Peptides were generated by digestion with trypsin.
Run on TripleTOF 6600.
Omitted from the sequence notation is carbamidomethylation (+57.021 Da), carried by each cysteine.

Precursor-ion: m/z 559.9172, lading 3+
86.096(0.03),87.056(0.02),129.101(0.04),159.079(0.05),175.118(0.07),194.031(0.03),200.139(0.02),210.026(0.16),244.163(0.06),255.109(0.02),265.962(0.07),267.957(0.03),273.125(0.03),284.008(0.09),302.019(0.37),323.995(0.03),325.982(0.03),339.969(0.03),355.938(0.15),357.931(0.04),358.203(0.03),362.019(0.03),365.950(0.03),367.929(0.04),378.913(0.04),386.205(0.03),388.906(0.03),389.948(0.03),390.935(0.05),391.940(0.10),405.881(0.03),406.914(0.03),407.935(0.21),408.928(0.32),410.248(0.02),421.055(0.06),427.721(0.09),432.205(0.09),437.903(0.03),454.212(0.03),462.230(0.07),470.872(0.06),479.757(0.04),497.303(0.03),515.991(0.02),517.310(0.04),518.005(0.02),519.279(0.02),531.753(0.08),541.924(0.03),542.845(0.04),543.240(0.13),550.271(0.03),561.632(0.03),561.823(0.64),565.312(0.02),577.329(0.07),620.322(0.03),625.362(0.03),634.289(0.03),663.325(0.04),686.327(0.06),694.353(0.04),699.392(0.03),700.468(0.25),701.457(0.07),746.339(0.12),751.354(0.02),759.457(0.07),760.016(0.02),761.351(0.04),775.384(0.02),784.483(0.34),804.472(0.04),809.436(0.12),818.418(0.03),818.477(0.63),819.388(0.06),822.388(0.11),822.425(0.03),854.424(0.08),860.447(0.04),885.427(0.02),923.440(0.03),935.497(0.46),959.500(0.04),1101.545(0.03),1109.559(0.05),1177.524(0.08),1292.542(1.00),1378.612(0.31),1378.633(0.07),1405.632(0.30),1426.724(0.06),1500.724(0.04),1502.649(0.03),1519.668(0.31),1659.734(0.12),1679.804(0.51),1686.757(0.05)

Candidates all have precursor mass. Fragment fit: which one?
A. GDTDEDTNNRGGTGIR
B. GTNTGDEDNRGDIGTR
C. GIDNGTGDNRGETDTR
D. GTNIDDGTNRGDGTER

Final answer: D, GTNIDDGTNRGDGTER. The b and y ions that match come to 1 for A, 4 for B, 1 for C and 10 for D.

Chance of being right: 0.99
Fragment assignments: 86.096 is imm L/I | 87.056 is imm N | 159.079 is b2 | 175.118 is y1 | 255.109 is b3-H2O | 386.205 is b4 | 462.230 is y4 | 531.753 is y10^2 | 634.289 is y6 | 1177.524 is y11 | 1292.542 is y12 | 1405.632 is y13 | 1502.649 is y14-NH3 | 1519.668 is y14